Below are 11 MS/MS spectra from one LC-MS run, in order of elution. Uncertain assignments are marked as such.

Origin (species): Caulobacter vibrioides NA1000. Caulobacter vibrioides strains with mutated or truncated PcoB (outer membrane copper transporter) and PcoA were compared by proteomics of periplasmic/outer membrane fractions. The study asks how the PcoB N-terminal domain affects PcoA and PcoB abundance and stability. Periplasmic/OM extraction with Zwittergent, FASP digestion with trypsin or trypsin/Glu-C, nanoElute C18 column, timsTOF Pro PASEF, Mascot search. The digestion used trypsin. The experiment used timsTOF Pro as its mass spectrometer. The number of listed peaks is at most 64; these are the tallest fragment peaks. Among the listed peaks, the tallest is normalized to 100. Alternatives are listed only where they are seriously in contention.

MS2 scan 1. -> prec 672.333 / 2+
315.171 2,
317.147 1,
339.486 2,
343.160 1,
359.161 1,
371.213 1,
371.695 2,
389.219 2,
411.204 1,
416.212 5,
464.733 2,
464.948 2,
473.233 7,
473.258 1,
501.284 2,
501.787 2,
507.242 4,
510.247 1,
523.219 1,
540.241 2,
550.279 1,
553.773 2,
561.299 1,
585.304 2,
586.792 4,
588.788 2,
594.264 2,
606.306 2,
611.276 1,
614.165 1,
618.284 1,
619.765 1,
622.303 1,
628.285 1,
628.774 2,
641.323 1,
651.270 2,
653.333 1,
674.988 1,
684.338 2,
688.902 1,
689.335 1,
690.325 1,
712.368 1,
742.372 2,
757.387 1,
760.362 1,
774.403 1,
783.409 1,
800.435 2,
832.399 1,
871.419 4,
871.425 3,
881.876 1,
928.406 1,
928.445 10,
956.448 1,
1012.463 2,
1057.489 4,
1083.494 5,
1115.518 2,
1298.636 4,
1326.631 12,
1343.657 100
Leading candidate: no reliable match

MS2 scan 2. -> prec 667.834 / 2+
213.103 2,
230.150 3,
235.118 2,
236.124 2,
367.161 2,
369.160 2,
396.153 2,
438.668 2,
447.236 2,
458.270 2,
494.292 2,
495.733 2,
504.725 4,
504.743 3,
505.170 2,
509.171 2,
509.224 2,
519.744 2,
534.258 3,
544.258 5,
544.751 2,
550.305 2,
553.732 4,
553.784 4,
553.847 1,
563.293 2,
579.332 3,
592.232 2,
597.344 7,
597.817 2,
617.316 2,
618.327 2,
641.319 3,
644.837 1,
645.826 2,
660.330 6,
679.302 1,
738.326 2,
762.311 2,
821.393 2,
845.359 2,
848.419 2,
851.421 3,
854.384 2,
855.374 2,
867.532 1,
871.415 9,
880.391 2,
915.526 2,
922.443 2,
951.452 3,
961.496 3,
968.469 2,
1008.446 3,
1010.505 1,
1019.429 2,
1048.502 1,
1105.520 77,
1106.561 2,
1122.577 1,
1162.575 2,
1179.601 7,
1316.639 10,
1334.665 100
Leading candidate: TKPHC(+57.02)NIGTIGH (prob. 0.99)
Modified residues: carbamidomethylation on C5 | Molecular formula: C56H91N19O17S | Share of listed intensity explained: 68%
Assigned peaks: b2 (230.15), b4-NH3 (447.24), y9-H2O^2+ (495.73), y9^2+ (504.74), y10-H2O^2+ (544.26), y10-NH3^2+ (544.75), y6-H2O (579.33), y6 (597.34), y11^2+ (617.32), int. PHC(+57.02)NIG (679.30), b6 (738.33), b7 (851.42), y8-NH3 (854.38), y8 (871.42), y10 (1105.52), b10 (1122.58), b11-NH3 (1162.58), b11 (1179.60), prec (1334.67)

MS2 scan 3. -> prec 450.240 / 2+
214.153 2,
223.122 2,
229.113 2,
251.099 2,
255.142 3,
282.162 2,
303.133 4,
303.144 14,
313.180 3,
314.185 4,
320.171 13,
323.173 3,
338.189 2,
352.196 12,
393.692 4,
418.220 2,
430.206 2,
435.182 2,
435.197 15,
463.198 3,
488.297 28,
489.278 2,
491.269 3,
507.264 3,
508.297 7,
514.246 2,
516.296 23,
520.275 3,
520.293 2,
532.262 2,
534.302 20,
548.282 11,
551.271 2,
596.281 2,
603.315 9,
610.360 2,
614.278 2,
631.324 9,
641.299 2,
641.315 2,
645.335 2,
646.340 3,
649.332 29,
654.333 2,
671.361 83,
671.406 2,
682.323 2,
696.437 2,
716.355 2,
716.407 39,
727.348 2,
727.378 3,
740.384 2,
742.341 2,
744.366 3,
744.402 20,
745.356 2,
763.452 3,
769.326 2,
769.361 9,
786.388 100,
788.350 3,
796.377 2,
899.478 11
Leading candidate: IDYRPVH (prob. 0.99)
Modified residues: none | Molecular formula: C41H62N12O11 | Share of listed intensity explained: 58%
Assigned peaks: y2 (255.14), int. YR (320.17), b5^2+ (323.17), y3 (352.20), y6^2+ (393.69), int. DYR (435.20), y4-NH3 (491.27), y4 (508.30), b4 (548.28), b5 (645.34), y5-NH3 (654.33), y5 (671.36), a6 (716.41), b6-NH3 (727.38), b6 (744.40), y6-NH3 (769.36), y6 (786.39)

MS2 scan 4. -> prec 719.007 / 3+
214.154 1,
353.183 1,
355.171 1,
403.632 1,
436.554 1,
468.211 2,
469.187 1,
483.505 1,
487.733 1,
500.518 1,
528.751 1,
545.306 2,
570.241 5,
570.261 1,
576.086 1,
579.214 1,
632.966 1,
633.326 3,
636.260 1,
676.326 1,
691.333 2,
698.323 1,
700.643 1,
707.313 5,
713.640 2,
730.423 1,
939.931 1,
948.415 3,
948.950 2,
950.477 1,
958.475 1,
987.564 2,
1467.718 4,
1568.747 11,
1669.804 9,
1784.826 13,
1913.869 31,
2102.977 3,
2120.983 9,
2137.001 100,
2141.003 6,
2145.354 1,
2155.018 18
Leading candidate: QIEDTTSDYDKEK(+57.02)LQER (prob. 0.70); alternatively anything else (prob. 0.30)
Assigned peaks: a2 (214.15), b3-H2O (353.18), b4-H2O (468.21), b4-NH3 (469.19), y4 (545.31), b5-NH3 (570.24), y9^2+ (633.33), y16^3+ (676.33), y5 (730.42), y7 (987.56), y11 (1467.72), y12 (1568.75), y13 (1669.80), y14 (1784.83), y15 (1913.87), prec (2155.02)

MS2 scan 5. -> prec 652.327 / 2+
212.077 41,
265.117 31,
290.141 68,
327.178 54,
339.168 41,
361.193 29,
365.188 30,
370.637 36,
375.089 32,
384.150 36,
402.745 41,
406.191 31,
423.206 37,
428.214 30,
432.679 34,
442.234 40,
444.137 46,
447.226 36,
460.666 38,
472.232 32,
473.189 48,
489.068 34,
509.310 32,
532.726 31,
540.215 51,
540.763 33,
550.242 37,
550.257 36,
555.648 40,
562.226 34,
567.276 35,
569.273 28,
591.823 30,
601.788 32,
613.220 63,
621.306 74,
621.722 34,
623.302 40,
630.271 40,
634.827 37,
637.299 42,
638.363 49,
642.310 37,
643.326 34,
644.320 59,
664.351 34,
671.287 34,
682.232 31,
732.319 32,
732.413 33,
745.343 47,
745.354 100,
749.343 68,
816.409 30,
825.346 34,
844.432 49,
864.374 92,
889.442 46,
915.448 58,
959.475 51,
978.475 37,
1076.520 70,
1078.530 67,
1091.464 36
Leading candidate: VQVLDAQN(+0.98)NSSK (prob. 0.30); alternatively VQVLDAQNN(+0.98)SSK (prob. 0.30); alternatively anything else (prob. 0.40)
The site of the modification is ambiguous.
Assigned peaks (top candidate): y5 (550.24), prec-H2O^2+ (643.33), y7-NH3 (732.32), y7 (749.34), y8 (864.37), y10 (1076.52)

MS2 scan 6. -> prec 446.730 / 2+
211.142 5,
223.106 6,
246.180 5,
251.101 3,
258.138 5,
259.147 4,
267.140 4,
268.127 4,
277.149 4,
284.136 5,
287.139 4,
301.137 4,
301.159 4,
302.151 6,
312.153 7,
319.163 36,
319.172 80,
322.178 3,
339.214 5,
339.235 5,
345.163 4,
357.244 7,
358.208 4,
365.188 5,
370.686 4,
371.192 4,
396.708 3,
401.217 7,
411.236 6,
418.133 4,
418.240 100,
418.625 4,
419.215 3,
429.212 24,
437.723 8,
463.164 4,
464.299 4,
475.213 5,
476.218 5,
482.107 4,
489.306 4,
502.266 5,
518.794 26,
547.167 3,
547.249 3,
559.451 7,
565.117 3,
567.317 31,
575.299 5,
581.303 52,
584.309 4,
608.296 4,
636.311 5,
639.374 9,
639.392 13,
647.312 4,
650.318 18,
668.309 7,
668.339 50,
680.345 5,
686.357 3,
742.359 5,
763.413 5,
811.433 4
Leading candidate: E(-18.01)LSYVGSR (prob. 0.65); alternatively ELS(-18.01)YVGSR (prob. 0.20); alternatively anything else (prob. 0.15)
The site of the modification is ambiguous.
Assigned peaks (top candidate): int. SY-CO (223.11), int. SY (251.10), y3-H2O (301.16), y3-NH3 (302.15), b3 (312.15), y3 (319.17), y4-NH3 (401.22), y4 (418.24), prec-H2O^2+ (437.72), b4 (475.21), y5 (581.30), y6-H2O (650.32), y6 (668.34), y7-H2O (763.41)

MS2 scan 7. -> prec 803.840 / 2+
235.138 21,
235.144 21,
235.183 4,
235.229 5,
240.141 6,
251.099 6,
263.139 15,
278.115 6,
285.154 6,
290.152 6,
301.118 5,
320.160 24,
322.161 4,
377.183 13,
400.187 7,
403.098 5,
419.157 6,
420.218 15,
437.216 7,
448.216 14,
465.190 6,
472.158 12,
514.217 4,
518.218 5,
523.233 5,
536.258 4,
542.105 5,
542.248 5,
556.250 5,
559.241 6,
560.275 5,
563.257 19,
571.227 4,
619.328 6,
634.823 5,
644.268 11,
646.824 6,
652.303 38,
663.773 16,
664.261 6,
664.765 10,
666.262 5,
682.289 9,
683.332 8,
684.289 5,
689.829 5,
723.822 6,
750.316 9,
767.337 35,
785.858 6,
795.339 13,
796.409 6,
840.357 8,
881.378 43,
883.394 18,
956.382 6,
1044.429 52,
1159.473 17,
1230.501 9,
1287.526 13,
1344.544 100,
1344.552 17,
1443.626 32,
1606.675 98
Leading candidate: YVGGADYNDSQFDR (prob. 0.99)
Modified residues: none | Molecular formula: C69H95N19O26 | Share of listed intensity explained: 72%
Assigned peaks: a2 (235.14), b2 (263.14), int. YN (278.12), int. VGGA (285.15), b3 (320.16), b4 (377.18), y3 (437.22), b5 (448.22), y8-NH3^2+ (514.22), b6 (563.26), y9-H2O^2+ (571.23), y11^2+ (644.27), y5 (652.30), y12-H2O^2+ (663.77), y12-NH3^2+ (664.26), y12-NH3^2+ isotope (664.77), y6-NH3 (750.32), y6 (767.34), prec-NH3^2+ (795.34), b8 (840.36), y7 (881.38), y8 (1044.43), y9 (1159.47), y10 (1230.50), y11 (1287.53), y12 (1344.54), y13 (1443.63), prec (1606.68)

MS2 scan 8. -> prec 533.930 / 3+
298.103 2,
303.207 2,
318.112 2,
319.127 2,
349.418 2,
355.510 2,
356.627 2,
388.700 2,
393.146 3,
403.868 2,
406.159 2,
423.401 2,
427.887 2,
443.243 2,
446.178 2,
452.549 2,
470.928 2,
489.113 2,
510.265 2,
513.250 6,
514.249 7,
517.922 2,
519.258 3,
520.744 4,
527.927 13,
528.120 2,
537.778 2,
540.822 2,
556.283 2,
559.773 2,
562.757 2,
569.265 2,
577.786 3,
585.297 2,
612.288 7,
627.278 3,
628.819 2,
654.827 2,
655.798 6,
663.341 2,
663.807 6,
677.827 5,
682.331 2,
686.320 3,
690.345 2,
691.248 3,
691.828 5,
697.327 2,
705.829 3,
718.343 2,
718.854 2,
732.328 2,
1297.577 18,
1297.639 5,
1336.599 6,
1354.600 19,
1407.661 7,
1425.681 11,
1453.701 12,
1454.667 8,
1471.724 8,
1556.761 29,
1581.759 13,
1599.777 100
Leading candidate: unknown

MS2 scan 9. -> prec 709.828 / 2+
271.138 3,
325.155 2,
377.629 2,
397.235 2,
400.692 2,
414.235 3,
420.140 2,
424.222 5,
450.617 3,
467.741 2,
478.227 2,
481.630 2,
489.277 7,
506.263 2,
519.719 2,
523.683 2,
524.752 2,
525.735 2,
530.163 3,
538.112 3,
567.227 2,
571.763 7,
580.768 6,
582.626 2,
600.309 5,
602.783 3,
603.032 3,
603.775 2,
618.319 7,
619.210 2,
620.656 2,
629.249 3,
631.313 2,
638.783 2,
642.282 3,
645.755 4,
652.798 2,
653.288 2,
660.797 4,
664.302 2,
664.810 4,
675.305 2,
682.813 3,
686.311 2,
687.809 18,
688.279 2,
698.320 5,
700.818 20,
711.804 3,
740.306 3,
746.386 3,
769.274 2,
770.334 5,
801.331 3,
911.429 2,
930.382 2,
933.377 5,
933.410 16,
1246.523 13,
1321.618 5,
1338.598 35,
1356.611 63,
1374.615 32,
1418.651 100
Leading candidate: unassigned

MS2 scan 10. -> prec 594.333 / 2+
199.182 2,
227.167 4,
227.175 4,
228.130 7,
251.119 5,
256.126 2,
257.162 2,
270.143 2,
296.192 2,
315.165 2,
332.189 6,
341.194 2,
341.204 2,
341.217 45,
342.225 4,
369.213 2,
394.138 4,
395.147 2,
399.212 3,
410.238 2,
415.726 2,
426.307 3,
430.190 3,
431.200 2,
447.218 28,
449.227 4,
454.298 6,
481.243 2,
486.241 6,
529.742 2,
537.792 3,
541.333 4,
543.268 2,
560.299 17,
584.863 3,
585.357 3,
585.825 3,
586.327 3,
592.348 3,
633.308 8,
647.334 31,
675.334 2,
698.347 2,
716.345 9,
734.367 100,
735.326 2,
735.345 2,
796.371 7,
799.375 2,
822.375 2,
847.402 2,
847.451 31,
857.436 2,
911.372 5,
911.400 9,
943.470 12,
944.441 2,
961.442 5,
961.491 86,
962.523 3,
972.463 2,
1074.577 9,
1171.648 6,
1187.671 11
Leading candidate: IINISSIN(+0.98)GQK (prob. 0.98)
Modified residues: deamidation on N8 | Molecular formula: C51H90N14O18 | Share of listed intensity explained: 70%
Assigned peaks: a2 (199.18), b2 (227.18), y2-H2O (257.16), y3-NH3 (315.17), y3 (332.19), b3 (341.22), a4 (426.31), y4-NH3 (430.19), y4 (447.22), b4 (454.30), y10^2+ (537.79), b5 (541.33), y5 (560.30), prec-NH3^2+ (585.83), prec-NH3^2+ isotope (586.33), y6 (647.33), y7 (734.37), y8 (847.45), y9 (961.49), y10 (1074.58)

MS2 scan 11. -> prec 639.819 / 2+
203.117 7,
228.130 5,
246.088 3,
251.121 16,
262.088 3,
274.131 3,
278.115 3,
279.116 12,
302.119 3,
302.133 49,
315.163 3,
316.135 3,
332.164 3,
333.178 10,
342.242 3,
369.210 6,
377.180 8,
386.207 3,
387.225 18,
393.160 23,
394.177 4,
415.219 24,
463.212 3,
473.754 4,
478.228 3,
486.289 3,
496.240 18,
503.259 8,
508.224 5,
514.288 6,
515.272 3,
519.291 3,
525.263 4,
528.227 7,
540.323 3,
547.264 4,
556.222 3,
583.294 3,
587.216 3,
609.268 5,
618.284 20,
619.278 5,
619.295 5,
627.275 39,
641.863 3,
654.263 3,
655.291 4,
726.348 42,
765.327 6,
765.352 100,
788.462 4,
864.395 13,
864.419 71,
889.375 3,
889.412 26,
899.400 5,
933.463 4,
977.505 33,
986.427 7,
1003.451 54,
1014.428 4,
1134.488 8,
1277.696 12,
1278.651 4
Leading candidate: SDVIVFDDAAAR (prob. 0.90)
Modified residues: none | Molecular formula: C55H87N15O20 | Share of listed intensity explained: 43%
Assigned peaks: b3 (302.13), a4 (387.23), b4 (415.22), a5 (486.29), y5 (503.26), b5 (514.29), y6 (618.28), y7 (765.35), y8 (864.42), y9 (977.51)